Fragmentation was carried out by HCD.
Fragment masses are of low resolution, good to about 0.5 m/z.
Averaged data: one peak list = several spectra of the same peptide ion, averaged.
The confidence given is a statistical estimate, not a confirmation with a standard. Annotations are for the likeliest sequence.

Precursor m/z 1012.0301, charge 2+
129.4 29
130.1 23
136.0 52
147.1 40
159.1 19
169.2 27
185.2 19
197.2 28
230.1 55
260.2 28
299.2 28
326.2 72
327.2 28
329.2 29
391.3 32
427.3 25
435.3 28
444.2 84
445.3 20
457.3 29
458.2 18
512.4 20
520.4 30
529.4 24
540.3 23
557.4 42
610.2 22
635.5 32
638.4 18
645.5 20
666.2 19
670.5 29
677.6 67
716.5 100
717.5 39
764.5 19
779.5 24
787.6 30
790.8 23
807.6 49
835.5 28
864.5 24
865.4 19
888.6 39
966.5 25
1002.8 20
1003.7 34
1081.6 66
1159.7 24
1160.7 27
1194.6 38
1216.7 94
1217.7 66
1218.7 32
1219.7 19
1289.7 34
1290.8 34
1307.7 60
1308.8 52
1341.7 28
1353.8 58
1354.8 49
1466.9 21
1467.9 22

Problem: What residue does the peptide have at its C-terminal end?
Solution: Lysine [K].

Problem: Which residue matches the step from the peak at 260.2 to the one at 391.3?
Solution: Difference 131.1, in line with methionine (M) (residue mass 131.0).

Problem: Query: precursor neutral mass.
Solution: 2022.046 Da, found by subtracting 1.00728 from the m/z and multiplying the difference by 2.

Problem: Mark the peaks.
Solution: y(1) = 147.1, y(2) = 260.2, y(3) = 391.3, y(4) = 520.4, y(6) = 716.5, y(7) = 787.6, y(8) = 888.6, y(11) = 1159.7, y(12) = 1216.7, y(13) = 1353.8, y(13) 2+ = 677.6, y(14) = 1466.9, y(15) 2+ = 790.8, b(2) = 230.1, b(3) = 329.2, b(4) = 444.2, b(5) = 557.4, b(6) = 670.5, b(7) = 807.6, b(8) = 864.5, b(13) = 1307.7, y(1)-NH3 = 130.1, b(4)-NH3 = 427.3, b(5)-NH3 = 540.3, b(13)-H2O = 1289.7, a(5) = 529.4, a(7) = 779.5, b(4) isotope = 445.3, y(6) isotope = 717.5, y(12) isotope = 1217.7, b(13)-H2O isotope = 1290.8, b(13) isotope = 1308.8, y(13) isotope = 1354.8, y(14) isotope = 1467.9

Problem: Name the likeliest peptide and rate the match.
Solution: DNVDILHGGTLTAPVEMIK
Posterior probability: 0.99

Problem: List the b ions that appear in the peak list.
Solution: b2, b3, b4, b5, b6, b7, b8 and b13.

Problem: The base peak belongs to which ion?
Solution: That peak, m/z 716.5, is y(6): the last 6 residues (PVEMIK), charge 1+.